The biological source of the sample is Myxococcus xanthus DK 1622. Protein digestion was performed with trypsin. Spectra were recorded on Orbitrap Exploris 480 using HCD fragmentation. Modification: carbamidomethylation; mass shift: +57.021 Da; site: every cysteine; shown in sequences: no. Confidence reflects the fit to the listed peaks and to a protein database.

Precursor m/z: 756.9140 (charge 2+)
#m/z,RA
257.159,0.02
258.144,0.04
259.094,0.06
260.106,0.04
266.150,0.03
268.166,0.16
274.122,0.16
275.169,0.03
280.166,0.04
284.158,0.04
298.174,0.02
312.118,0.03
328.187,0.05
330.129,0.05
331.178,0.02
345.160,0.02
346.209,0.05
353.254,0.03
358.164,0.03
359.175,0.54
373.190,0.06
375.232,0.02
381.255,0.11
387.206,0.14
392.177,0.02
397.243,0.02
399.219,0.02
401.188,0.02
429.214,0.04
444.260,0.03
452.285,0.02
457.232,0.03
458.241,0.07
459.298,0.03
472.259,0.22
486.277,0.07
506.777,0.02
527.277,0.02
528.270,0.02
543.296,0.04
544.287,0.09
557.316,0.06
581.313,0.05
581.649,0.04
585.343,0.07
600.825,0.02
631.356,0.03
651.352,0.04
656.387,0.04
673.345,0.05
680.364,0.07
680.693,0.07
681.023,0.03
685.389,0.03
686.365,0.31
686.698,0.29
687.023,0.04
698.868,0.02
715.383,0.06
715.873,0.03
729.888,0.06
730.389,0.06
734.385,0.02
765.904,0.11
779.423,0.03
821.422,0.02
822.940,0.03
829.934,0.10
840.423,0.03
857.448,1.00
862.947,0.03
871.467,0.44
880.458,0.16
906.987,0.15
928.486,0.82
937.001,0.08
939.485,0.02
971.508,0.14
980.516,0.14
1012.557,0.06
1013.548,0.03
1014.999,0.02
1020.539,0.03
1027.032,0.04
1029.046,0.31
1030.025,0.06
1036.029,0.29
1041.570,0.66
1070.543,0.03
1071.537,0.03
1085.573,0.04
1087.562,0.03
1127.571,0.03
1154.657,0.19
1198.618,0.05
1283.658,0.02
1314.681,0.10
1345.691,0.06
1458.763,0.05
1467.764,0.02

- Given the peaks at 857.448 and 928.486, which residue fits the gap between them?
  The separation is 71.038, consistent with alanine (A) at residue mass 71.037.

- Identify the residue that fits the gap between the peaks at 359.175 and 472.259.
  Peak-to-peak difference 113.084; matches leucine or isoleucine (L/I), residue mass 113.084.

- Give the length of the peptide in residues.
  The peptide is 14 residues long.

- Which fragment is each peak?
  * 375.232 = y3 +SIR
* 631.356 = y6 +NAA
* 857.448 = y8 +PE
* 928.486 = y9 +A
* 1041.570 = y10 +I
* 1154.657 = y11 +I
* 1314.681 = y12 +C
* 359.175 = b3 +VVC
* 472.259 = b4 +I
* 585.343 = b5 +I
* 656.387 = b6 +A
* 840.423 = y8-NH3
* 698.868 = y13-NH3(2+)
* 331.178 = a3
* 373.190 = internal VCI
* 387.206 = internal CII
* 458.241 = internal CIIA
* 486.277 = internal VCII

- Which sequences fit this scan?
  {"VVCIIAPENAASIR": "very strong"}
Likely interfering peptide: VVEEAPSVLFADGRNPELAQK [z=3] - y2 275.169, b3 328.187, y3 346.209, b4 457.232, b5 528.270, y6 685.389, y9 1012.557, y11 1198.618, y12 1345.691, y13 1458.763